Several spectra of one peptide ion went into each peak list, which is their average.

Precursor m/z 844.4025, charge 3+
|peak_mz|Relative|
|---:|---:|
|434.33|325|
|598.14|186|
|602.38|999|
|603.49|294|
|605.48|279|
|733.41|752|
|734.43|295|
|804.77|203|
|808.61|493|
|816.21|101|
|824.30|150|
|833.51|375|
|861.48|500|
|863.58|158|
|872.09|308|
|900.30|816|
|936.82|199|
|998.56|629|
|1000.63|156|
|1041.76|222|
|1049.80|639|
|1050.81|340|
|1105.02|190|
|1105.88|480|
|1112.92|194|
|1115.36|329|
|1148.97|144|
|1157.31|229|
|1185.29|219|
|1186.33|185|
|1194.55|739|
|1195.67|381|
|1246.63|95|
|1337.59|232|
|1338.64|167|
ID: [iTRAQ8plex]-ELLENNC[Carbamidomethyl]C[Carbamidomethyl]PVHQMPC[Carbamidomethyl]VAR
Confidence in the match: 0.90
Not ruled out: none
Chemical formula: C97[13C]7H171N32[15N]O32S4; Monoisotopic mass: 2530.1856 Da; Bonds covered: 8 of 17; Protein match: Methionine--tRNA ligase, chloroplastic/mitochondrial (OVA1, Q9M2T9); Position in protein: 204-221; Organism: Arabidopsis thaliana
What each peak is: 602.38 -> y5, 733.41 -> y6, 861.48 -> y7, 998.56 -> y8, 1194.55 -> y10, 598.14 -> y10++, 872.09 -> y14++, 936.82 -> y15++, 1049.80 -> y17++, 434.33 -> b1, 1337.59 -> b8, 900.30 -> b12++, 1000.63 -> b6-NH3, 603.49 -> y5 iso1, 734.43 -> y6 iso1, 1195.67 -> y10 iso1, 1338.64 -> b8 iso1

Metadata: The sample material stems from Arabidopsis thaliana. The peptide ions were fragmented by CID. Fragment tolerance: 0.5 m/z.